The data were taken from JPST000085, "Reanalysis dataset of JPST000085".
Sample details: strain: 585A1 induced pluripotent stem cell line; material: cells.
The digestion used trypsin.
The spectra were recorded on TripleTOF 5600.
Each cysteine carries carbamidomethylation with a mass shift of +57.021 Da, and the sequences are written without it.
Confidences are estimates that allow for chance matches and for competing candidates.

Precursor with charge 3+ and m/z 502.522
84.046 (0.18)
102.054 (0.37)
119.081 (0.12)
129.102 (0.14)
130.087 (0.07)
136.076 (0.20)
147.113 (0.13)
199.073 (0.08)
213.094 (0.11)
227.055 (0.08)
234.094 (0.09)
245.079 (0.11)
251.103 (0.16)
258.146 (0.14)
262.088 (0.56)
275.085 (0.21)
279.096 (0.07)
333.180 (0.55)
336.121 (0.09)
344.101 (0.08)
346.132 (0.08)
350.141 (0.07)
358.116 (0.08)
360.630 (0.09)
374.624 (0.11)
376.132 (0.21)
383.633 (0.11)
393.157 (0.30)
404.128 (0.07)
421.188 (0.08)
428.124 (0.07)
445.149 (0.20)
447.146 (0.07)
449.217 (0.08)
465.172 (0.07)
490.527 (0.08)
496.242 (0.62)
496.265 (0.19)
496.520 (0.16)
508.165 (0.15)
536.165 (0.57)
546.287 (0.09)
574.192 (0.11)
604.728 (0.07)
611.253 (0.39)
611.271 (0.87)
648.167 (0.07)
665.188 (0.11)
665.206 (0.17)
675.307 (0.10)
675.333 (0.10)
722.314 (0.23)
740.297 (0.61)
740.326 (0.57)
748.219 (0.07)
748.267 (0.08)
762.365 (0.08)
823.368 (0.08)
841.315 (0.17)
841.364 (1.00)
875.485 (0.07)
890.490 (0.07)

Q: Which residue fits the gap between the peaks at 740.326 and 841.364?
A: That is a gap of 101.038, so it matches threonine (T) (residue mass 101.048).

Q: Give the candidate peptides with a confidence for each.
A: TCNCETEDYGEK 99%

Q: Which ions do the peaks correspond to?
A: 84.046 is Imm-E-H2O | 102.054 is Imm-E | 129.102 is y_1-H2O | 130.087 is y_1-NH3 | 136.076 is Imm-Y | 147.113 is y_1 | 234.094 is a_2 | 245.079 is internal-ED | 258.146 is y_2-H2O | 262.088 is b_2 | 275.085 is internal-CN | 333.180 is y_3 | 336.121 is internal-DYG | 350.141 is internal-YGE | 358.116 is b_3-H2O | 376.132 is b_3 | 404.128 is internal-NCE | 421.188 is y_7²⁺ | 496.242 is y_4 | 496.520 is parent-H2O³⁺ | 508.165 is a_4 | 536.165 is b_4 | 611.271 is y_5 | 665.206 is b_5 | 722.314 is y_6-H2O | 740.326 is y_6 | 841.364 is y_7

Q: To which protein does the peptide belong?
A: Heterogeneous nuclear ribonucleoprotein U (HNRNPU, Q00839), residues 388 to 399.